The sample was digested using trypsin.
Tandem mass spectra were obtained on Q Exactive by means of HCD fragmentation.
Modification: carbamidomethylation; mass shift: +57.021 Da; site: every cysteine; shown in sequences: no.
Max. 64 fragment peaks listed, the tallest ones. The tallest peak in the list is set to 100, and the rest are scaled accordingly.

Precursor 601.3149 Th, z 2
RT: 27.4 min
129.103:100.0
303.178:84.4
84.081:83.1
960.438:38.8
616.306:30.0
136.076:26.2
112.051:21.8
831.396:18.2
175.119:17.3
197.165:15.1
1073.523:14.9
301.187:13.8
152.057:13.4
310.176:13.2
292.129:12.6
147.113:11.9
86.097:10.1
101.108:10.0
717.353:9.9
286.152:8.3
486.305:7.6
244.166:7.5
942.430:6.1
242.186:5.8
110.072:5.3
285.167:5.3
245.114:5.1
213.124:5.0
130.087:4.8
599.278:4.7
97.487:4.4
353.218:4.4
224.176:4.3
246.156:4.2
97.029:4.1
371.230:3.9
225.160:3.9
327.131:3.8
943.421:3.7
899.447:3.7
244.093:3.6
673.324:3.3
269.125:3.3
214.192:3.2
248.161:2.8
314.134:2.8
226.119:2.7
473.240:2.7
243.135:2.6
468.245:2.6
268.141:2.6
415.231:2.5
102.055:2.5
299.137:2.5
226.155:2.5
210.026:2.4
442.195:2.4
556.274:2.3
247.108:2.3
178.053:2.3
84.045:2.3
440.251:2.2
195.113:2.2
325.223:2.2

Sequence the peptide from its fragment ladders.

Precursor (2+) at m/z 601.3149: neutral mass 1200.615 Da.

The y ladder begins at 19.018 (water plus a proton) and is read from the C-terminus:
y1 175.119: +156.101 = R
y2 303.178: +128.059 = Q
y 616.306: +313.128 = a gap, left open
y 717.353: +101.047 = T
y 831.396: +114.043 = N
y 960.438: +129.042 = E
y 1073.523: +113.085 = L/I
Remainder from the last y ion to MH+: 128.10 = K

b series (read from the N-terminus; start 1.007, a proton):
b2 242.186: +241.179 = possibly K + L/I
b3 371.230: +129.044 = E
b 899.447: +528.217 = a gap, left open
Gap from the last b ion to MH+ - H2O: 284.16 = possibly Q + R

That gives KLENT[gap 313.128]QR; these steps do not settle the rest. L is written for L/I.

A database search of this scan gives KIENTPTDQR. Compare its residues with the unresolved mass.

- PTD: calculated 313.127, observed 313.128
Its calculated mass is 1200.610 Da, and the precursor gives 1200.615.

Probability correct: 99%
Annotation: 84.045 immonium E-H2O; 84.081 immonium K-NH3; 86.097 immonium L/I; 101.108 a1; 102.055 immonium E; 175.119 y1; 214.192 a2; 224.176 b2-H2O; 225.160 b2-NH3; 242.186 b2; 243.135 internal IE; 244.093 internal EN; 285.167 y2-H2O; 286.152 y2-NH3; 303.178 y2; 314.134 internal PTD; 353.218 b3-H2O; 371.230 b3; 442.195 internal ENTP; 468.245 b4-NH3; 599.278 y5-NH3; 616.306 y5; 717.353 y6; 831.396 y7; 899.447 b8; 942.430 y8-H2O; 943.421 y8-NH3; 960.438 y8; 1073.523 y9